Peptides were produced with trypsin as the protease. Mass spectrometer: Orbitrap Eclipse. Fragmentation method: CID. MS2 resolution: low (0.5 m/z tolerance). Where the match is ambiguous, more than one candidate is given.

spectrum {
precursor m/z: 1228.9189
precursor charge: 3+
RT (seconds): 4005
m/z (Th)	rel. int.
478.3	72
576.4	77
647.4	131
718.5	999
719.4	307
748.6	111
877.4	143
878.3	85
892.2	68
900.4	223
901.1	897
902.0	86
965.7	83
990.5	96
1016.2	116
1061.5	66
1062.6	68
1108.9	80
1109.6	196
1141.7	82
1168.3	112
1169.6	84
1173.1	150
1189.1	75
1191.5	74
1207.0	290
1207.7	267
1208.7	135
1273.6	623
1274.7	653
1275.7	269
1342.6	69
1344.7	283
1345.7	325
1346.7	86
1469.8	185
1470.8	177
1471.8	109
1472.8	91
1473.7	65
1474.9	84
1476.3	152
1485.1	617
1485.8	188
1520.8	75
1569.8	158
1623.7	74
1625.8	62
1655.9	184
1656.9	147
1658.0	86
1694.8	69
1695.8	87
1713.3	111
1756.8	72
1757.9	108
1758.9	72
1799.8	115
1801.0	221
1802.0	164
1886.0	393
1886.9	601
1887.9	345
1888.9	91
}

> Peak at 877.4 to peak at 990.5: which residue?
Here the gap is 113.1, a match for leucine or isoleucine (L/I) with its residue mass of 113.1.

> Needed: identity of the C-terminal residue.
R, arginine.

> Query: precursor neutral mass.
3683.735 Da = 3 × (m/z − 1.00728).

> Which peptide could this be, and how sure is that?
[TMTpro]-AAEAAPPTQEAQGETEPTEQAPDALEQAADTSR
Reliability: secure, 99%
Lower-ranked matches: none

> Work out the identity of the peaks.
478.3 = y4, 748.6 = y7, 877.4 = y8, 990.5 = y9, 1061.5 = y10, 1273.6 = y12, 1344.7 = y13, 1472.8 = y14, 1799.8 = y17, 900.4 = y17 2+, 1108.9 = y21 2+, 576.4 = b3, 647.4 = b4, 718.5 = b5, 1141.7 = b9, 1469.8 = b12, 1655.9 = b14, 1756.8 = b15, 1886.0 = b16, 1207.0 = b21 2+, 719.4 = b5 13C, 878.3 = y8 13C, 1470.8 = b12 13C, 1473.7 = y14 13C, 1656.9 = b14 13C